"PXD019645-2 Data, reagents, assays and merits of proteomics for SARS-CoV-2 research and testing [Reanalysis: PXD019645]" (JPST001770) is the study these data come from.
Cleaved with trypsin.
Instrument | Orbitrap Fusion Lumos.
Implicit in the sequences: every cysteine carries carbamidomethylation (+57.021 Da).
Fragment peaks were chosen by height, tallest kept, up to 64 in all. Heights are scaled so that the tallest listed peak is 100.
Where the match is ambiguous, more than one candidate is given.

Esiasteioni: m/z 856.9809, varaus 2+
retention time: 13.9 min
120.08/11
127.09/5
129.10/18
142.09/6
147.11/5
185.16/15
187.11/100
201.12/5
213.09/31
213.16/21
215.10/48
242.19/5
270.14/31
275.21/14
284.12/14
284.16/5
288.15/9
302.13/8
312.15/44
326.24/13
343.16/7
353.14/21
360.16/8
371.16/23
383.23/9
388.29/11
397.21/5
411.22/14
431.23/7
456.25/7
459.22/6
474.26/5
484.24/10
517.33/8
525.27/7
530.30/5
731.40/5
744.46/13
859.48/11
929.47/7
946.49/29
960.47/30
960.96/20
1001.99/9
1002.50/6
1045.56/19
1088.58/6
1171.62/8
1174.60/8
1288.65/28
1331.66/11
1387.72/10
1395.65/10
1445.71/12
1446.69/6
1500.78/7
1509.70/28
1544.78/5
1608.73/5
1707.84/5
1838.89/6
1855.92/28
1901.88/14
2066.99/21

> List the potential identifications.
LVLVNEVSQQVESLR [99%]

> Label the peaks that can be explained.
946.49: y8
1288.65: y11
213.16: b2
1045.56: y9
185.16: a2
326.24: b3
1387.72: y12
1174.60: y10
929.47: y8-NH3
1500.78: y13
731.40: y6

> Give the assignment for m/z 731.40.
m/z: 731.40 | Ion: y6 | Description: the last 6 residues (QVESLR), charge 1+